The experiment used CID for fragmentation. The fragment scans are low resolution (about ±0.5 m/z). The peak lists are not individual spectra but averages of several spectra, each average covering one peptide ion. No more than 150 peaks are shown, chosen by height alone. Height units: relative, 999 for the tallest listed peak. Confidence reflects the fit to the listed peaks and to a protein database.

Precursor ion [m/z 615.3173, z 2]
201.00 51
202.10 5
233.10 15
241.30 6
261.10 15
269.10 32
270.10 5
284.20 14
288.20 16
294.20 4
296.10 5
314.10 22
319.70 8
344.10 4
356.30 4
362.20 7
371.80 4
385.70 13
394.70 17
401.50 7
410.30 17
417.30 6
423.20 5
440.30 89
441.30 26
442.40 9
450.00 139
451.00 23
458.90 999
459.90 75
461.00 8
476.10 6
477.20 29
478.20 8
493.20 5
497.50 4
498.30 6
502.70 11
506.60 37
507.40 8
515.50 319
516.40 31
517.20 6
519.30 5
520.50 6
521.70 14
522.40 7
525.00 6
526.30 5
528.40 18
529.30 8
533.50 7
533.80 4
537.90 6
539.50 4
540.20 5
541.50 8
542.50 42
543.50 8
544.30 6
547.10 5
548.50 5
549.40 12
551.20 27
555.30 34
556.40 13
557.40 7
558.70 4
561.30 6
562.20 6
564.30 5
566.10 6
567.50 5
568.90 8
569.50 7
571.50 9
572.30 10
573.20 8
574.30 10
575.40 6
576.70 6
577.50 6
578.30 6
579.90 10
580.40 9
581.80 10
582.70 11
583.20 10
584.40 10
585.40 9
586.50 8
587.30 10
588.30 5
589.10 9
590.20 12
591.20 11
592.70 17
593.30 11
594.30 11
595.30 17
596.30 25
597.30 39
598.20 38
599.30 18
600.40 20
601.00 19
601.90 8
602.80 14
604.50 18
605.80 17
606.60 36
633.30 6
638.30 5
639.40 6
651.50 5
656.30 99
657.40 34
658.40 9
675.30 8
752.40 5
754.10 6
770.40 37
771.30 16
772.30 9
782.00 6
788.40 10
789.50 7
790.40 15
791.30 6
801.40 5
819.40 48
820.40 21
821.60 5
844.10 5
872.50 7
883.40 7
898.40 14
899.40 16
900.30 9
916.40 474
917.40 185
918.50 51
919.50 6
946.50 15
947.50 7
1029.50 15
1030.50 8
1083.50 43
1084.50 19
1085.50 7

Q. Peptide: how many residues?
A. Residues: 10.

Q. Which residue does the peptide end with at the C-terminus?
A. Glutamine [Q].

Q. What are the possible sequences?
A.
#1 SLLPYTDRHQ (0.99)

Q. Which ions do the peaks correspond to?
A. 440.30 is y3, 555.30 is y4, 656.30 is y5, 819.40 is y6, 916.40 is y7, 458.90 is y7^2, 515.50 is y8^2, 201.00 is b2, 314.10 is b3, 1083.50 is b9, 450.00 is y7-H2O^2, 441.30 is y3 M+1, 556.40 is y4 M+1, 820.40 is y6 M+1, 917.40 is y7 M+1, 1084.50 is b9 M+1

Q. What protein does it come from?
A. Small ribosomal subunit protein bS18 (rpsR, P0A7T7), residues 66 to 75.

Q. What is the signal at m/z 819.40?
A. At m/z 819.40 the ion is y6, which denotes the last 6 residues (YTDRHQ), charge 1+.

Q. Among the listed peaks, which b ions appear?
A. b2, b3 and b9.